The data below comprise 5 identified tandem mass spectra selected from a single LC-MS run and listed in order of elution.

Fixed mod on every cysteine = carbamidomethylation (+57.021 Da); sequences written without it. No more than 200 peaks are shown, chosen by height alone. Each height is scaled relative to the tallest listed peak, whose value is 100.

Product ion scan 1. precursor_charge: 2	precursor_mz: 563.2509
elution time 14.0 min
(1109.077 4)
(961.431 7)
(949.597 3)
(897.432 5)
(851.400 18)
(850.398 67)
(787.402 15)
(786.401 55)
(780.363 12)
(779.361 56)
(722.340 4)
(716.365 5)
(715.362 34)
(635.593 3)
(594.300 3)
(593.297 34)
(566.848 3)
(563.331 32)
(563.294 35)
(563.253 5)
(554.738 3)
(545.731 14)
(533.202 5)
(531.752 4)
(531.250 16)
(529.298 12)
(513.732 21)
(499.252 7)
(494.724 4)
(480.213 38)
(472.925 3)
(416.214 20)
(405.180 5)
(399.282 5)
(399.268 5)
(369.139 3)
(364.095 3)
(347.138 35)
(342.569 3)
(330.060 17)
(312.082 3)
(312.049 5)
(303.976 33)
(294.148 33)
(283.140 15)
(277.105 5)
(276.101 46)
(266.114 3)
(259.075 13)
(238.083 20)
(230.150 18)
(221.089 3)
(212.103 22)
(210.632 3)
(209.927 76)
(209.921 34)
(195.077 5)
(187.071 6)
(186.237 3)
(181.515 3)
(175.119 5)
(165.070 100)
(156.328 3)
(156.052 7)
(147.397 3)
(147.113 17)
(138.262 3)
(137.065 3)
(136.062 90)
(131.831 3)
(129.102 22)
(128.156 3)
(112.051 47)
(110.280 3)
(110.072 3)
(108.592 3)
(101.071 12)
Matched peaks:
147.11  y_1
294.15  y_2
480.21  y_4
593.30  y_5
722.34  y_6
779.36  y_7
850.40  y_8
276.10  b_2
347.14  b_3
533.20  b_5
129.10  y_1-H2O
230.15  y_2-CH4SO
405.18  y_3-H2O
416.21  y_4-CH4SO
529.30  y_5-CH4SO
715.36  y_7-CH4SO
786.40  y_8-CH4SO
961.43  y_9-NH3
212.10  b_2-CH4SO
259.08  b_2-NH3
283.14  b_3-CH4SO
531.25  prec-CH4SO++
554.74  prec-NH3++
563.25  prec++
101.07  imm Q
277.11  b_2 13C
531.75  prec-CH4SO++ 13C
594.30  y_5 13C
716.37  y_7-CH4SO 13C
780.36  y_7 13C
787.40  y_8-CH4SO 13C
851.40  y_8 13C
Peptide candidates:
  M[+15.9949]QAGEIGEM[+15.9949]K, probability 99%
Cleavages seen: 7 of 9 | Precursor neutral mass: 1124.487 Da | Order taken from the database: M1-Q2, G7-E8

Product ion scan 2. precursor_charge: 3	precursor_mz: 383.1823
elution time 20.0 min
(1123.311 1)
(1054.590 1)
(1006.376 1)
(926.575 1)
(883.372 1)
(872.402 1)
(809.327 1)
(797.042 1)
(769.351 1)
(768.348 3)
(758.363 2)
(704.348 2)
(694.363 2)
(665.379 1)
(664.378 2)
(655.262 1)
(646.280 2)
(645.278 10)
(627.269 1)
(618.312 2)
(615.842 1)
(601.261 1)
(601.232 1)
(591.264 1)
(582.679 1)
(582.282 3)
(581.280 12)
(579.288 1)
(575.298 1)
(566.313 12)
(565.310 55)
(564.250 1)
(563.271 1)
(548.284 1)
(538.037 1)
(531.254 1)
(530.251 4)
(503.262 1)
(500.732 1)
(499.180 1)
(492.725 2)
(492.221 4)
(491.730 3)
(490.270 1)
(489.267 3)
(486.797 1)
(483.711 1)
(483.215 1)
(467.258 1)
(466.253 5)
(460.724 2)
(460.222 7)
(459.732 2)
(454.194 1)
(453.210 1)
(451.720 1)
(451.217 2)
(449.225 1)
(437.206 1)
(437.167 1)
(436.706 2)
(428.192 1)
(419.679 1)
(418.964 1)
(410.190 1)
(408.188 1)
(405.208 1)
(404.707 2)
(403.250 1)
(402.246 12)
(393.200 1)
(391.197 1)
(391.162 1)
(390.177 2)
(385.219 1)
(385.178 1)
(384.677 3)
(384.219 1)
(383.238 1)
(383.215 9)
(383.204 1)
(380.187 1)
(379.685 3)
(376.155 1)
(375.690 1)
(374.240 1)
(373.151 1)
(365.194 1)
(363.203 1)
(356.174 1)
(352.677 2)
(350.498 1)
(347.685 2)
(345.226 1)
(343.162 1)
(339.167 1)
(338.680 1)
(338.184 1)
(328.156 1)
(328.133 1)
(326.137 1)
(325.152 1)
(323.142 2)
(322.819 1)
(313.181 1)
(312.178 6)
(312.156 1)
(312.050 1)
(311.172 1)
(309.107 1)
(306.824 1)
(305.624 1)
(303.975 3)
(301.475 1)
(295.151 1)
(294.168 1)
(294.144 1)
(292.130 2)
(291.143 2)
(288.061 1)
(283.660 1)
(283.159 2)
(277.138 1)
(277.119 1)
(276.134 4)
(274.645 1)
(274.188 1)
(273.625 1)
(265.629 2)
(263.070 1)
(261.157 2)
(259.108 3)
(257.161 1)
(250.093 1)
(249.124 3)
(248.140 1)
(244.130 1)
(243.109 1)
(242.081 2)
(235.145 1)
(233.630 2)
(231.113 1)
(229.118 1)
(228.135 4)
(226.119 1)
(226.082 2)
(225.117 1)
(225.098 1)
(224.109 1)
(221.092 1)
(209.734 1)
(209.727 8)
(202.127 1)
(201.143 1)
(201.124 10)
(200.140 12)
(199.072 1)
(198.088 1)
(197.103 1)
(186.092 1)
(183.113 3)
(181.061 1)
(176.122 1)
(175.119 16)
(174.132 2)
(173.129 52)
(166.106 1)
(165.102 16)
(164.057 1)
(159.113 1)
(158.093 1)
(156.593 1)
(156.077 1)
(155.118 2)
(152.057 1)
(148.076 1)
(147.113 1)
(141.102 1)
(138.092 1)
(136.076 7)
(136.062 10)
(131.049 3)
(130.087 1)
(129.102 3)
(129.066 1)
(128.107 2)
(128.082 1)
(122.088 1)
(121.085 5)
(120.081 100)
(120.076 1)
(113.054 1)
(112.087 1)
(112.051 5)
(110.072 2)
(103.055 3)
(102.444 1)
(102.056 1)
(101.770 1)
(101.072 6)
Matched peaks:
175.12  y_1
312.18  y_2
156.59  y_2++
530.25  y_4
265.63  y_4++
645.28  y_5
323.14  y_5++
758.36  y_6
379.69  y_6++
872.40  y_7
436.71  y_7++
500.73  y_8++
276.13  b_2
390.18  b_3
503.26  b_4
158.09  y_1-NH3
294.17  y_2-H2O
466.25  y_4-CH4SO
233.63  y_4-CH4SO++
581.28  y_5-CH4SO
627.27  y_5-H2O
291.14  y_5-CH4SO++
694.36  y_6-CH4SO
347.69  y_6-CH4SO++
404.71  y_7-CH4SO++
428.19  y_7-NH3++
491.73  y_8-H2O++
492.22  y_8-NH3++
259.11  b_2-NH3
373.15  b_3-NH3
601.26  b_5-NH3
248.14  a_2
343.16  int NLD
376.16  int LDM[+15.9949]
101.07  imm Q
110.07  imm H
112.09  imm R-NH3
120.08  imm F
121.09  imm F 13C
122.09  imm F 13C2
176.12  y_1 13C
277.14  b_2 13C
313.18  y_2 13C
380.19  y_6++ 13C
405.21  y_7-CH4SO++ 13C
437.21  y_7++ 13C
467.26  y_4-CH4SO 13C
492.73  y_8-NH3++ 13C
531.25  y_4 13C
582.28  y_5-CH4SO 13C
646.28  y_5 13C
Peptide candidates:
  FQNLDM[+15.9949]AHR, probability 99%
Cleavages seen: 7 of 8 | Precursor neutral mass: 1146.525 Da | Order taken from the database: M6-A7

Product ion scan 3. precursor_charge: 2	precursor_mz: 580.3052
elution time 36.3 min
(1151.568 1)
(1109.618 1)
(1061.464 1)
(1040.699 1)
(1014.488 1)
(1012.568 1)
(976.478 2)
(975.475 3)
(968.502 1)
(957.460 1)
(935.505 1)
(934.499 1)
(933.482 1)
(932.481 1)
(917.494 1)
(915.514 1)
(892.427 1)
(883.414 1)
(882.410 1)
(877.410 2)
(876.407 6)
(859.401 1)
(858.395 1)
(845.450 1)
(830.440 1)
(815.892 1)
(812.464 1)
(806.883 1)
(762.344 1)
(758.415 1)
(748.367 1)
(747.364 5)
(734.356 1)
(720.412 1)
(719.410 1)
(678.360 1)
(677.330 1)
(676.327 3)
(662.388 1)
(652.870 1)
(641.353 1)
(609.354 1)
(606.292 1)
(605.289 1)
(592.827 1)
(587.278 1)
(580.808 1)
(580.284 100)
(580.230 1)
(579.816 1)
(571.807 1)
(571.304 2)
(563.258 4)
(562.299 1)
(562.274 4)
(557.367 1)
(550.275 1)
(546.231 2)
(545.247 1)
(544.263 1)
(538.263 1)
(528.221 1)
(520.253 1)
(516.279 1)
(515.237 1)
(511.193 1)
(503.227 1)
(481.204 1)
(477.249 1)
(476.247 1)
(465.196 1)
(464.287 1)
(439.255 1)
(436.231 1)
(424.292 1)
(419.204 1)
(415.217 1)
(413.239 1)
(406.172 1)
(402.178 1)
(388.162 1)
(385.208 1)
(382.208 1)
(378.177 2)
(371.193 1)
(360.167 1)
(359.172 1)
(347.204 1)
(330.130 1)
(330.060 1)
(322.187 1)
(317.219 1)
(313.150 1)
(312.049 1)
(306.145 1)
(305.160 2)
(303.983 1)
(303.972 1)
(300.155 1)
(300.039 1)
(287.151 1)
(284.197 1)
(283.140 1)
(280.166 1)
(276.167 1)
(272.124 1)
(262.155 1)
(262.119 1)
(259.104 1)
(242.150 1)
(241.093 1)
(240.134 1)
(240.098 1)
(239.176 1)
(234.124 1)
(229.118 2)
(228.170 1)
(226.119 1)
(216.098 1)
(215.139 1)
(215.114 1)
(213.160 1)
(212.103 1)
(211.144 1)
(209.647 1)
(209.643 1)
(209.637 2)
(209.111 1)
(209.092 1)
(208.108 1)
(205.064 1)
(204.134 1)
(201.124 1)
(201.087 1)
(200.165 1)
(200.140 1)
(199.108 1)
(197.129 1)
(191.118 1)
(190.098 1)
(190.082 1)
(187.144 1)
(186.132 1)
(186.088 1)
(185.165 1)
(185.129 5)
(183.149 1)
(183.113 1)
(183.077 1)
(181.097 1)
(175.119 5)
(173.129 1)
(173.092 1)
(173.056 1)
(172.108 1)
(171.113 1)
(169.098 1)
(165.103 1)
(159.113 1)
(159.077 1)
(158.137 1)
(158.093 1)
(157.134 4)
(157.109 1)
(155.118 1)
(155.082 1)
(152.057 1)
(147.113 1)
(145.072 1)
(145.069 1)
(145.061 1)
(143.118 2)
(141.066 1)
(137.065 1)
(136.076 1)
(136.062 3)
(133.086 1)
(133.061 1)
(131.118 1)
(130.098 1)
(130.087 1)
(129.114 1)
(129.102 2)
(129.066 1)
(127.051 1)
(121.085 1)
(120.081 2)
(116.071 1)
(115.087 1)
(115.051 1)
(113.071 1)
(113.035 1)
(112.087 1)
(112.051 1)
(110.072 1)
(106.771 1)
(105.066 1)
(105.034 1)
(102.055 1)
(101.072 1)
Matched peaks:
175.12  y_1
276.17  y_2
347.20  y_3
476.25  y_4
605.29  y_5
676.33  y_6
747.36  y_7
876.41  y_8
975.48  y_9
185.13  b_2
284.20  b_3
413.24  b_4
157.11  y_1-H2O
158.09  y_1-NH3
587.28  y_5-H2O
858.40  y_8-H2O
957.46  y_9-H2O
157.13  a_2
272.12  int EAA
300.16  int VEA
330.13  int AEE
371.19  int VEAA
102.06  imm E
112.09  imm R-NH3
129.11  imm R
158.14  a_2 13C
186.13  b_2 13C
477.25  y_4 13C
606.29  y_5 13C
677.33  y_6 13C
748.37  y_7 13C
859.40  y_8-H2O 13C
877.41  y_8 13C
976.48  y_9 13C
Peptide candidates:
  ALVEAAEEATR, probability 99%
Cleavages seen: 9 of 10 | Precursor neutral mass: 1158.596 Da | Order taken from the database: A1-L2

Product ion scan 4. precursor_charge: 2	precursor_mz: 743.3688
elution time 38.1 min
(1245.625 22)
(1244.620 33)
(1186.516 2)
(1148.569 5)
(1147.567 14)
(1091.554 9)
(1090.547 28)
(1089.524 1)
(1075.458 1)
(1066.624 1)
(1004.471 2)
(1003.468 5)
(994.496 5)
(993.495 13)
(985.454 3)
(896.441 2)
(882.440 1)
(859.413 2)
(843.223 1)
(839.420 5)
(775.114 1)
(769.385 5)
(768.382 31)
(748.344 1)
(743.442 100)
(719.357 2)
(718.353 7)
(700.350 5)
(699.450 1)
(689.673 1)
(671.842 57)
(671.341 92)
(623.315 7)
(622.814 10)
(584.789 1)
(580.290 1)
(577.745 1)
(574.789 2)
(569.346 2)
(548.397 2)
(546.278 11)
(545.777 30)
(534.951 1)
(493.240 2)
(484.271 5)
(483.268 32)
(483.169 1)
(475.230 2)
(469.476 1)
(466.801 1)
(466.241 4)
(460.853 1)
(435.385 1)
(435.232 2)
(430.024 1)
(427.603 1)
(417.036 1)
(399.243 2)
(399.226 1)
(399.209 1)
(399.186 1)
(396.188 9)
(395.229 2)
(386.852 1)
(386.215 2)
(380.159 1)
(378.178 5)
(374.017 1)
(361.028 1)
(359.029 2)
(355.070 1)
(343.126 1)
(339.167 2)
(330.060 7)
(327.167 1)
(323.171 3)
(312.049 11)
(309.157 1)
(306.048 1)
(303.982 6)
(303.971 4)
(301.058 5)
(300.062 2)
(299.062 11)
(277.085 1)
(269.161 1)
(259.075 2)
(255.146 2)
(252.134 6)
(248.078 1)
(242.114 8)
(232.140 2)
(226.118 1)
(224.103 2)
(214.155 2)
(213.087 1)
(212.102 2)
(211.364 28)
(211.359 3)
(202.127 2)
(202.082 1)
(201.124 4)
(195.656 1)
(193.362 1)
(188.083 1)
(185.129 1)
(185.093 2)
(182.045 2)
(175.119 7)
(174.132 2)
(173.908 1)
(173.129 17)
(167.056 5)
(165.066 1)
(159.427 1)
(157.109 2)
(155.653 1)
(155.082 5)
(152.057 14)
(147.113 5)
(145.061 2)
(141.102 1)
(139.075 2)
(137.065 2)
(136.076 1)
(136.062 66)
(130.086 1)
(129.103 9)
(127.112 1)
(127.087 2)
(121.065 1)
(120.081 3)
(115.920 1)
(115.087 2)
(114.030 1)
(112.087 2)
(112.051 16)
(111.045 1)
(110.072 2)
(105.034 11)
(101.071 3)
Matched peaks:
175.12  y_1
232.14  y_2
386.22  y_4
483.27  y_5
768.38  y_8
839.42  y_9
896.44  y_10
993.50  y_11
1090.55  y_12
545.78  y_12++
1147.57  y_13
1244.62  y_14
622.81  y_14++
145.06  b_2
242.11  b_3
339.17  b_4
396.19  b_5
493.24  b_6
718.35  b_9
1003.47  b_12
157.11  y_1-H2O
466.24  y_5-NH3
224.10  b_3-H2O
378.18  b_5-H2O
475.23  b_6-H2O
985.45  b_12-H2O
127.09  int GP-CO
155.08  int GP
212.10  int PGG
226.12  int PGA
252.13  int GPP
309.16  int GPPG
323.17  int PPGA
112.09  imm R-NH3
484.27  y_5 13C
546.28  y_12++ 13C
623.32  y_14++ 13C
719.36  b_9 13C
769.39  y_8 13C
994.50  y_11 13C
1004.47  b_12 13C
1091.55  y_12 13C
1148.57  y_13 13C
1245.63  y_14 13C
Peptide candidates:
  SGPPGPPGAPGMPPGGR, probability 99%
Cleavages seen: 12 of 16 | Precursor neutral mass: 1484.723 Da | Order taken from the database: S1-G2, P10-M12, P14-G15

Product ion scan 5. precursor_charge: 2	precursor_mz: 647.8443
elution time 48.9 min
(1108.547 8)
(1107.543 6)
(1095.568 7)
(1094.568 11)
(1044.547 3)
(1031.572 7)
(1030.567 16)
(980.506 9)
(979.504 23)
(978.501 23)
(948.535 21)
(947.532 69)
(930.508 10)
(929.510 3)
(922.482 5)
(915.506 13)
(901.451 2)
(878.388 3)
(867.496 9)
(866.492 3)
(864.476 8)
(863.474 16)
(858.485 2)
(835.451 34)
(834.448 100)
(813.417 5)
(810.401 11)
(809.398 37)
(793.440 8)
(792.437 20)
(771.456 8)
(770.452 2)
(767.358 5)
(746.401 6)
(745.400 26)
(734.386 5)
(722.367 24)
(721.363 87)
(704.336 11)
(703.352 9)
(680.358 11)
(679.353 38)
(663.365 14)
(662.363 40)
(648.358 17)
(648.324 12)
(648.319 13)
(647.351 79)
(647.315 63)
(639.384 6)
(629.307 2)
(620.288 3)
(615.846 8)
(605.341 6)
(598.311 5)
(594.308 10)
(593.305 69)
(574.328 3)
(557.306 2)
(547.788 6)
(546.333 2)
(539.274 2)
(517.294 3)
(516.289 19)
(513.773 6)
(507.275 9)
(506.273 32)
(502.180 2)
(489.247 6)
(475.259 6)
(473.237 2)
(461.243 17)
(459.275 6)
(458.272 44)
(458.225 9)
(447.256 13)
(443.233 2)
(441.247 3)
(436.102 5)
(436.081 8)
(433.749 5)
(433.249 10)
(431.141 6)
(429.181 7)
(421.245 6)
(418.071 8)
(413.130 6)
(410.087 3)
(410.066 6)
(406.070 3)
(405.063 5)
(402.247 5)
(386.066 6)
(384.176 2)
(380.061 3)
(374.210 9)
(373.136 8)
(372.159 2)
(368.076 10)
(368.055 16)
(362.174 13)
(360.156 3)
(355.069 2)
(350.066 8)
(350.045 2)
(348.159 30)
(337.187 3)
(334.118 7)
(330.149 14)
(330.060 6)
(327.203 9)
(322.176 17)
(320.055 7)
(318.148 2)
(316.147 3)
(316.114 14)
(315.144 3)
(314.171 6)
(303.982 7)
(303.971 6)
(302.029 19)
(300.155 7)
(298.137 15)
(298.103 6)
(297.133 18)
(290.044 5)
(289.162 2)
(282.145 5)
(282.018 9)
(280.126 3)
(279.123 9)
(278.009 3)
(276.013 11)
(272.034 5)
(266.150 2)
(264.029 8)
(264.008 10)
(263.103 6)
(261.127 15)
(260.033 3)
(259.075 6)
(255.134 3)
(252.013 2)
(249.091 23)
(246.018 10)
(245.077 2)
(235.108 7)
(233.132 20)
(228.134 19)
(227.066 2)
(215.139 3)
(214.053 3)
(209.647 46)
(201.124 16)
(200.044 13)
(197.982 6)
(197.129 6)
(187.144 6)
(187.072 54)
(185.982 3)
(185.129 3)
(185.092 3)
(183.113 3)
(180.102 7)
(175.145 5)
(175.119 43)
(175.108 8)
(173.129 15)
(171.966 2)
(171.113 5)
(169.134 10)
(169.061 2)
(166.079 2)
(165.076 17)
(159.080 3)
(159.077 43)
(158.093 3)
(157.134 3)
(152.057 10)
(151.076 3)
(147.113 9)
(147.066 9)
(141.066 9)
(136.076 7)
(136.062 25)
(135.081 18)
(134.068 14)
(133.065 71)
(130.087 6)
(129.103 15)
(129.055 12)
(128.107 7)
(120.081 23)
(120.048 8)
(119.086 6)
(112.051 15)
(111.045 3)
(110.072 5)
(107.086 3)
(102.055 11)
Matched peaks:
175.12  y_1
506.27  y_4
593.31  y_5
721.36  y_6
834.45  y_7
947.53  y_8
1094.57  y_9
547.79  y_9++
598.31  y_10++
201.12  b_2
348.16  b_3
461.24  b_4
574.33  b_5
158.09  y_1-NH3
489.25  y_4-NH3
703.35  y_6-H2O
704.34  y_6-NH3
930.51  y_8-NH3
1030.57  y_9-CH4SO
539.27  y_9-NH3++
183.11  b_2-H2O
330.15  b_3-H2O
443.23  b_4-H2O
173.13  a_2
433.25  a_4
546.33  a_5
615.85  prec-CH4SO++
362.17  int TM[+15.9949]I
374.21  int M[+15.9949]IL
475.26  int TM[+15.9949]IL
120.08  imm F
507.28  y_4 13C
594.31  y_5 13C
722.37  y_6 13C
835.45  y_7 13C
948.54  y_8 13C
1031.57  y_9-CH4SO 13C
1095.57  y_9 13C
Peptide candidates:
  VTM[+15.9949]ILQSPSFR, probability 99%
Cleavages seen: 8 of 10 | Precursor neutral mass: 1293.674 Da | Order taken from the database: P8-F10

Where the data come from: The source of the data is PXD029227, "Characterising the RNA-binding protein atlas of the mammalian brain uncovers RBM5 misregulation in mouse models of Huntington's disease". This one is from Mus musculus. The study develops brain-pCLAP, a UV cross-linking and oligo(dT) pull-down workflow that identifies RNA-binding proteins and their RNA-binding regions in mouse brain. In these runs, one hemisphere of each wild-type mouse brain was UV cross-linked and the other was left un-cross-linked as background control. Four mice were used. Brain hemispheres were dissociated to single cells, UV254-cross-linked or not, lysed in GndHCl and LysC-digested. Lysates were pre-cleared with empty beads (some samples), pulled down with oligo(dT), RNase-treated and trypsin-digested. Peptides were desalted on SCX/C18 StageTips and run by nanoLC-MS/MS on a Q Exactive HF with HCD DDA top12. The sample: material: brain hemisphere dissociated cells; genotype: wild type (R6/2 littermate); treatment: UV cross-linked (254 nm); extract: oligo(dT) pull-down of RNA-bound peptides; method: Q Exactive HF, C18 nanoLC, DDA. The proteins were cleaved with trypsin. The spectra were recorded with HCD fragmentation.